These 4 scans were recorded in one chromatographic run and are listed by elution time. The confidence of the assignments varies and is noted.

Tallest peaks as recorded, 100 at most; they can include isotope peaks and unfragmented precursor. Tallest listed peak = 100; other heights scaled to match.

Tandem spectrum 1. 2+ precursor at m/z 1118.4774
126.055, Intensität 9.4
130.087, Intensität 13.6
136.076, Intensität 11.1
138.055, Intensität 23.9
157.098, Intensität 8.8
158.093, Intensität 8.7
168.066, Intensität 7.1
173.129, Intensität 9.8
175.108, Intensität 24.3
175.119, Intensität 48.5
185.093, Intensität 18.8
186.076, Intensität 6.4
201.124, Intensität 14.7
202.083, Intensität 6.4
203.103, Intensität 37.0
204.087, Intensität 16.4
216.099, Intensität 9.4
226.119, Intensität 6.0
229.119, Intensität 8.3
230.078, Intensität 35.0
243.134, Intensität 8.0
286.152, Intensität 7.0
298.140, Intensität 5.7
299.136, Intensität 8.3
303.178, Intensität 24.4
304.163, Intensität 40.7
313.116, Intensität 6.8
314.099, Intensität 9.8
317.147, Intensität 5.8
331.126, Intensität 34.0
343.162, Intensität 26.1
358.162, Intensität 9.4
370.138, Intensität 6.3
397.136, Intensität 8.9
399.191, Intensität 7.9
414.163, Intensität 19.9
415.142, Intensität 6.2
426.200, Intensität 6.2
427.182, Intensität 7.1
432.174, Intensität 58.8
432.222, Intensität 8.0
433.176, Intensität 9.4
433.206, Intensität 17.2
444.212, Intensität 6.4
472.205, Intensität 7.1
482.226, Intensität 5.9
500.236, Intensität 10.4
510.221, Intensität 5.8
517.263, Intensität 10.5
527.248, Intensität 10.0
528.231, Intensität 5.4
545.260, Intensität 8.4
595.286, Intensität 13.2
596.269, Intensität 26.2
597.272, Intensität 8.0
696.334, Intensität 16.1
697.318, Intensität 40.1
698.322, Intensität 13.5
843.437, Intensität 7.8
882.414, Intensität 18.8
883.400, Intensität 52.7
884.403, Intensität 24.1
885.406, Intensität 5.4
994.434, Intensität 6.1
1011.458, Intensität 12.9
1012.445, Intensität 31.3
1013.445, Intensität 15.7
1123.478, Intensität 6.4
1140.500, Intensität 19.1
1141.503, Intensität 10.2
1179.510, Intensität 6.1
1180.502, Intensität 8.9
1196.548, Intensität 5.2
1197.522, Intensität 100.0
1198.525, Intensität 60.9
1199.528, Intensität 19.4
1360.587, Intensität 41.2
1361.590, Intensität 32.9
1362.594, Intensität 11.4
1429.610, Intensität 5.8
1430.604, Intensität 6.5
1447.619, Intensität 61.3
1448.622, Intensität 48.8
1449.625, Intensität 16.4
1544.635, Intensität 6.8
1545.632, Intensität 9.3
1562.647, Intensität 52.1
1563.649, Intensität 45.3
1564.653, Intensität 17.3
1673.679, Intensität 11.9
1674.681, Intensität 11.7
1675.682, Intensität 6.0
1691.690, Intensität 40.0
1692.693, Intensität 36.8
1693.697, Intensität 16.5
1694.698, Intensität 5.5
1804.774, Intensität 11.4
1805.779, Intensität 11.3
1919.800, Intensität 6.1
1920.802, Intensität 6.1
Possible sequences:
#1 TTNDLEDSYGQEWTYEQ[+0.9840]R (high)
Modified residues: deamidation on Q17
Precursor error: +7.3 ppm
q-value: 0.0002
Residues the ladder does not order: none
Peaks accounted for:
y(1): 175.119
y(2): 304.163
y(3): 433.206
y(4): 596.269
y(5): 697.318
y(6): 883.400
y(7): 1012.445
y(8): 1140.500
y(9): 1197.522
y(10): 1360.587
y(11): 1447.619
y(12): 1562.647
y(13): 1691.690
y(14): 1804.774
y(15): 1919.800
b(2): 203.103
b(3): 317.147
b(4): 432.174
b(5): 545.260
y(1)-NH3: 158.093
y(2)-H2O: 286.152
y(7)-H2O: 994.434
y(8)-NH3: 1123.478
y(9)-H2O: 1179.510
y(9)-NH3: 1180.502
y(11)-H2O: 1429.610
y(11)-NH3: 1430.604
y(12)-H2O: 1544.635
y(12)-NH3: 1545.632
y(13)-H2O: 1673.679
b(2)-H2O: 185.093
b(3)-H2O: 299.136
b(4)-H2O: 414.163
b(5)-H2O: 527.248
b(5)-NH3: 528.231
a(2): 175.108
a(5): 517.263
internal DL-CO: 201.124
internal ND-CO: 202.083
internal TN: 216.099
internal DL: 229.119
internal ND: 230.078
internal LE: 243.134
internal TND-H2O: 313.116
internal TND: 331.126
internal NDL: 343.162
internal DLE: 358.162
internal TNDL: 444.212
internal NDLE: 472.205
immonium Y: 136.076
b(4) isotope: 433.176
y(4) isotope: 597.272
y(5) isotope: 698.322
y(6) isotope: 884.403
y(6) 2nd isotope: 885.406
y(7) isotope: 1013.445
y(8) isotope: 1141.503
y(9) isotope: 1198.525
y(9) 2nd isotope: 1199.528
y(10) isotope: 1361.590
y(10) 2nd isotope: 1362.594
y(11) isotope: 1448.622
y(11) 2nd isotope: 1449.625
y(12) isotope: 1563.649
y(12) 2nd isotope: 1564.653
y(13)-H2O isotope: 1674.681
y(13)-H2O 2nd isotope: 1675.682
y(13) isotope: 1692.693
y(13) 2nd isotope: 1693.697
y(13) 3rd isotope: 1694.698
y(14) isotope: 1805.779
y(15) isotope: 1920.802

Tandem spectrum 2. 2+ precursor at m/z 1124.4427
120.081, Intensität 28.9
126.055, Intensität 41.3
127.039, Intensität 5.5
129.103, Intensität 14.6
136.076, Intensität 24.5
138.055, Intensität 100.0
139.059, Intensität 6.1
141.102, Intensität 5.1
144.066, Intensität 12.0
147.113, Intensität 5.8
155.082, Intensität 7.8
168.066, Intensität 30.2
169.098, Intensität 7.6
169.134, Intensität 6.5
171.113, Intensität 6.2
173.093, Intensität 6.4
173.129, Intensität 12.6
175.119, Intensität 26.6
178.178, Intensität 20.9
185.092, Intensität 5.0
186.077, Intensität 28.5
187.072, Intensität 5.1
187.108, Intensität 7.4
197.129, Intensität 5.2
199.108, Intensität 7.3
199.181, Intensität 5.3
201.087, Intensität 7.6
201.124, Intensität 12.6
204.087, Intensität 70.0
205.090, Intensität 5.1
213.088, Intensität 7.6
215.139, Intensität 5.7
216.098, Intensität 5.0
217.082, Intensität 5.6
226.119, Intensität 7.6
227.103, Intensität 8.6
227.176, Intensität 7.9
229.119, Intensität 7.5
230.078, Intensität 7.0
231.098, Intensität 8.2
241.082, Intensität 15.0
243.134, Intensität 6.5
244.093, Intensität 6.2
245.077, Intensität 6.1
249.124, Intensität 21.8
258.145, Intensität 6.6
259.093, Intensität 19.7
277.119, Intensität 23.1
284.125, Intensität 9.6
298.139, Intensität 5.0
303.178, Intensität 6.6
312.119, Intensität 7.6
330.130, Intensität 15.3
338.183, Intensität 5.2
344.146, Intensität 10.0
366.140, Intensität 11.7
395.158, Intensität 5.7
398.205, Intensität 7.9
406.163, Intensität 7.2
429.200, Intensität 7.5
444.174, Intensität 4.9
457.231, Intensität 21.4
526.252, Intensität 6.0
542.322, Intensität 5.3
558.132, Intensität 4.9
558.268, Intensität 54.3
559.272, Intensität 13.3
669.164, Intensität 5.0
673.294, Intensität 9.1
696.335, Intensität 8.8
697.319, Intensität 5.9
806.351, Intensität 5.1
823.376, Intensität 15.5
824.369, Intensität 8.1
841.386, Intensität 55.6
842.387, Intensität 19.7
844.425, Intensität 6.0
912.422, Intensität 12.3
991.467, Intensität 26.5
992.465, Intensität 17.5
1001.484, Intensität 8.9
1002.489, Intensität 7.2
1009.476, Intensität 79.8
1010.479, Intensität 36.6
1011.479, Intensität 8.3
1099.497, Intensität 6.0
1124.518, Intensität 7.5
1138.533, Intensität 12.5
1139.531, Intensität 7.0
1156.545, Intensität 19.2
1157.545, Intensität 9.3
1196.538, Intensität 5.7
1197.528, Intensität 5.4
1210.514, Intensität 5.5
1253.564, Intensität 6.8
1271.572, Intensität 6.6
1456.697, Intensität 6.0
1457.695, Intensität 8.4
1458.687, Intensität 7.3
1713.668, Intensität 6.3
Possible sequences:
#1 FEEEDDD[-18.0106]DDFPAPADGYYR (very low)
#2 FEEED[-18.0106]DDDDFPAPADGYYR (very low)
#3 FEEEDD[-18.0106]DDDFPAPADGYYR (very low)
#4 FEEEDDDD[-18.0106]DFPAPADGYYR (very low)
Peaks accounted for under the best match:
y(1): 175.119
y(2): 338.183
y(4): 558.268
y(5): 673.294
y(7): 841.386
y(8): 912.422
y(9): 1009.476
y(10): 1156.545
y(11): 1271.572
y(15): 1713.668
b(2): 277.119
b(3): 406.163
y(7)-H2O: 823.376
y(9)-H2O: 991.467
y(10)-H2O: 1138.533
y(11)-H2O: 1253.564
a(2): 249.124
internal ADG: 244.093
internal PAD: 284.125
immonium F: 120.081
immonium Y: 136.076
y(4) isotope: 559.272
y(7) isotope: 842.387
y(9)-H2O isotope: 992.465
y(9) isotope: 1010.479
y(9) 2nd isotope: 1011.479
y(10)-H2O isotope: 1139.531
y(10) isotope: 1157.545

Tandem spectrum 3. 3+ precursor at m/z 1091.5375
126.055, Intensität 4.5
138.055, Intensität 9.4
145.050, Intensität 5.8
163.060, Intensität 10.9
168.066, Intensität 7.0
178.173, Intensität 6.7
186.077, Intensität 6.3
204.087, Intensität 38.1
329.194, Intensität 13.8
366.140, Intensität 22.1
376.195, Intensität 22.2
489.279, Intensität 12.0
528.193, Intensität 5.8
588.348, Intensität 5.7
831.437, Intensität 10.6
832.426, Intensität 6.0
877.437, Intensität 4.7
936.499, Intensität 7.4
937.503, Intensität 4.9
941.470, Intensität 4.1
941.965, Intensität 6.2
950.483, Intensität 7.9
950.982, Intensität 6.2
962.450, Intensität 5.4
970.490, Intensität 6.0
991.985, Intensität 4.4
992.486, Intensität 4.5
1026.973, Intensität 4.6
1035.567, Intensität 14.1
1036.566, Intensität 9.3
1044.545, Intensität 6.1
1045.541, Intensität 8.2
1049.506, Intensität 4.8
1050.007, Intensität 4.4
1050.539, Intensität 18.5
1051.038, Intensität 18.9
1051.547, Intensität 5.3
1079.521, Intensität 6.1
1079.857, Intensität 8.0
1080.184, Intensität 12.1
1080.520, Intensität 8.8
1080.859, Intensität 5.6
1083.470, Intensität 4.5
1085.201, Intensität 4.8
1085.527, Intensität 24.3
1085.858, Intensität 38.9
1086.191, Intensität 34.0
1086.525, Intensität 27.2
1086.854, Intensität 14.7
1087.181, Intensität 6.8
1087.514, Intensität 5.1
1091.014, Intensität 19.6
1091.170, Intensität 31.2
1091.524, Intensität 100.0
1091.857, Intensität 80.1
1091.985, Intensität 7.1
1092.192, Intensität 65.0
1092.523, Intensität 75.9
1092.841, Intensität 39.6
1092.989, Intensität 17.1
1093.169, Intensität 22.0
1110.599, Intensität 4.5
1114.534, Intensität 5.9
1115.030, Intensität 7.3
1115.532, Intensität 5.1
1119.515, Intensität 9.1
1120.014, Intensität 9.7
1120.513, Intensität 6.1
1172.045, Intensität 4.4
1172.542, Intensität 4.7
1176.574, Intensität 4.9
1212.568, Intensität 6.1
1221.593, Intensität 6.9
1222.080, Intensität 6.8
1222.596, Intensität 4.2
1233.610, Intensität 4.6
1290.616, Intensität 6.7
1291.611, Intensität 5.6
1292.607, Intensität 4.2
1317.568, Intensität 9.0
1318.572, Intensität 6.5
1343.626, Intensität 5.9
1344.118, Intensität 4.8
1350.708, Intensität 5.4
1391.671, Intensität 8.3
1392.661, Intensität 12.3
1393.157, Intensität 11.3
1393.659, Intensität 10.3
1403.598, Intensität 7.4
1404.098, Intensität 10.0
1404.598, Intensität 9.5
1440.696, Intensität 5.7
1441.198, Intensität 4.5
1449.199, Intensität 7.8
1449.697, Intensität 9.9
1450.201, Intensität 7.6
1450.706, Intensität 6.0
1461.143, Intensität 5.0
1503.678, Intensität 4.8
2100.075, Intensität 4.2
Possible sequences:
#1 LNDHFPLVVWQ[+0.9840]TGSGTQTNMN[+0.9840]VNEVISNR (high)
#2 LNDHFPLVVWQ[+0.9840]TGSGTQTNMNVN[+0.9840]EVISNR (very low)
Modified residues: deamidation on Q11 and deamidation on N21
Precursor error: +10.3 ppm
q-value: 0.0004
Residues the ladder does not order: L1-V8, W10-Q11, T12-T16, N21-V22, N23-E24, S27-R29
Peaks accounted for under the best match:
y(3): 376.195
y(4): 489.279
y(5): 588.348
y(7): 831.437
y(9): 1045.541
y(10): 1176.574
y(11): 1290.616
y(12): 1391.671
y(20)^2: 1119.515
b(8): 936.499
b(9): 1035.567
b(11): 1350.708
b(16)^2: 877.437
b(17)^2: 941.470
b(18)^2: 991.985
b(20)^2: 1114.534
b(22)^2: 1221.593
b(25)^2: 1392.661
b(26)^2: 1449.199
b(22)-H2O^2: 1212.568
b(26)-NH3^2: 1440.696
parent-H2O^3: 1085.527
b(8) isotope: 937.503
b(17)^2 isotope: 941.965
b(18)^2 isotope: 992.486
b(9) isotope: 1036.566
parent-H2O^3 isotope: 1085.858
parent-H2O^3 2nd isotope: 1086.191
parent-H2O^3 3rd isotope: 1086.525
b(20)^2 isotope: 1115.030
b(20)^2 2nd isotope: 1115.532
y(20)^2 isotope: 1120.014
y(20)^2 2nd isotope: 1120.513
y(11) isotope: 1291.611
y(11) 2nd isotope: 1292.607
b(25)^2 isotope: 1393.157
b(25)^2 2nd isotope: 1393.659
b(26)-NH3^2 isotope: 1441.198
b(26)^2 isotope: 1449.697
b(26)^2 2nd isotope: 1450.201
b(26)^2 3rd isotope: 1450.706

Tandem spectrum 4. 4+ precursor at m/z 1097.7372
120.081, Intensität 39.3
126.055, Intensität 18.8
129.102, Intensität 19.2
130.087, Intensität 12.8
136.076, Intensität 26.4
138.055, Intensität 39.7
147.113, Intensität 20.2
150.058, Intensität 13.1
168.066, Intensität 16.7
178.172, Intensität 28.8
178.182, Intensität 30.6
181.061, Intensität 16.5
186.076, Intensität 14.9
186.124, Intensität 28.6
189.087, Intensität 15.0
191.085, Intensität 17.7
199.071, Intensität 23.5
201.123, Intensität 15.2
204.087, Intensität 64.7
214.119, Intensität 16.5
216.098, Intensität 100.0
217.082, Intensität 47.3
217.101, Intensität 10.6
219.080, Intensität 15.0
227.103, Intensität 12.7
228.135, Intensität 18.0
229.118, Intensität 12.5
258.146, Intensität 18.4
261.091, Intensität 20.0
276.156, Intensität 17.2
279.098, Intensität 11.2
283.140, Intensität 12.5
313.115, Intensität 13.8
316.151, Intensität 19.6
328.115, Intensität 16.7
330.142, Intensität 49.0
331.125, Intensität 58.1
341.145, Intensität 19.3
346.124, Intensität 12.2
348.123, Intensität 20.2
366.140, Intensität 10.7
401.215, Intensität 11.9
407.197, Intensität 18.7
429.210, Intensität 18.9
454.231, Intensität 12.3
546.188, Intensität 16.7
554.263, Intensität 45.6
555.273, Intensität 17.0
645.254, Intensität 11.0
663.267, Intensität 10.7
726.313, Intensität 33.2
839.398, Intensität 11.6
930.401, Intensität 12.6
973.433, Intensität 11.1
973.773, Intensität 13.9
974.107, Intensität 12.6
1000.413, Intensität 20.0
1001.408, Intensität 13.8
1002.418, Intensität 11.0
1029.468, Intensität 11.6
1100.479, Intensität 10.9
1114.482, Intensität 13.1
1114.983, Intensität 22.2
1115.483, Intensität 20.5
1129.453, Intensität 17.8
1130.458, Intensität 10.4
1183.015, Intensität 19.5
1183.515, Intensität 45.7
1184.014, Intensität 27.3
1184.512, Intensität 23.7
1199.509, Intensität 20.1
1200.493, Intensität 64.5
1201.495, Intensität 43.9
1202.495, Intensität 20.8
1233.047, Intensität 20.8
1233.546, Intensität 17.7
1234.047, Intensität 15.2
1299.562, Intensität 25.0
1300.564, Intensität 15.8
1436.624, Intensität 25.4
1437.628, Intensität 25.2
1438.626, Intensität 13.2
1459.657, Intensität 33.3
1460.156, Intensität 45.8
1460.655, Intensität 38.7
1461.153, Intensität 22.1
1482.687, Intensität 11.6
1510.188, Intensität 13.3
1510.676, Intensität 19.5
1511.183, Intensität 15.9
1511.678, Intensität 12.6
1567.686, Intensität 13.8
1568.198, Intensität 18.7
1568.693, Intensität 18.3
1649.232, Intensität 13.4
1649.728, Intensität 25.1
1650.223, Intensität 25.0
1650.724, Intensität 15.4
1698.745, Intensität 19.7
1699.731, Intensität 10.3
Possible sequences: no confident match

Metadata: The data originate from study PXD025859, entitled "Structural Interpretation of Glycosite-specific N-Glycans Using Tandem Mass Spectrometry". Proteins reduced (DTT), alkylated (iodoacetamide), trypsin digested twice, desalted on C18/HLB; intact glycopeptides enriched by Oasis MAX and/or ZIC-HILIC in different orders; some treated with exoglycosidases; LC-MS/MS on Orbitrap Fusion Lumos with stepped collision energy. Protein cleavage by trypsin. Instrument used: Orbitrap Fusion Lumos. Fragmentation used: HCD.